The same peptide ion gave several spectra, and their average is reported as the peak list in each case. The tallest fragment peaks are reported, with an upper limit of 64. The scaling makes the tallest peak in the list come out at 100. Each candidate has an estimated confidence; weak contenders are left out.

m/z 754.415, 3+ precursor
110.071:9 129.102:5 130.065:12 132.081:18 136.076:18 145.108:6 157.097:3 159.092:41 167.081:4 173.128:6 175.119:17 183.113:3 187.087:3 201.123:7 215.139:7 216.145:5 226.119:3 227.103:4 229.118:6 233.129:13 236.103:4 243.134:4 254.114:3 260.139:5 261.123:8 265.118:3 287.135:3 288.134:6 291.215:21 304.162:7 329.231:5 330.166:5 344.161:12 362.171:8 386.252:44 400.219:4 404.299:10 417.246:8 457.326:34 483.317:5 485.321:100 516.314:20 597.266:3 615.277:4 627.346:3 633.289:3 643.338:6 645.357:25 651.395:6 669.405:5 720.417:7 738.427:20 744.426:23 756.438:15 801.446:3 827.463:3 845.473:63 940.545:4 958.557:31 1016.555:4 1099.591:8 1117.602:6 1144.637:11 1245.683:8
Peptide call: (itraq4)-ALGVPSSPYTWLTVEVLER
Assignment confidence: confident, 99%
Other possibilities: none found
PTMs: an iTRAQ 4-plex tag on the N-terminus
Formula: C102[13C]3H165N24[15N]O30
Residues the ladder does not order: P5-S6, P8-Y9
Ions assigned: 175.119 y1, 304.162 y2, 417.246 y3, 516.314 y4, 645.357 y5, 744.426 y6, 845.473 y7, 958.557 y8, 1144.637 y9, 1245.683 y10, 216.145 b1, 329.231 b2, 386.252 b3, 485.321 b4, 669.405 b6, 756.438 b7, 1016.555 b9, 1117.602 b10, 287.135 y2-NH3, 400.219 y3-NH3, 627.346 y5-H2O, 827.463 y7-H2O, 940.545 y8-H2O, 651.395 b6-H2O, 738.427 b7-H2O, 1099.591 b10-H2O, 457.326 a4, 129.102 internal-GV-CO, 157.097 internal-GV, 173.128 internal-TV-CO, 183.113 internal-TV-H2O, 201.123 internal-TV, 215.139 internal-LT, 229.118 internal-VE, 233.129 internal-PY-CO, 243.134 internal-LE, 260.139 internal-TW-CO, 261.123 internal-PY, 265.118 internal-YT, 288.134 internal-TW, 330.166 internal-TVE, 344.161 internal-PYT-H2O, 362.171 internal-PYT, 633.289 internal-PSSPYT, 136.076 immonium Y, 159.092 immonium W, 145.108 whole tag

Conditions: The sample was sourced from Plasmodium falciparum. The technique used to fragment the peptides was HCD.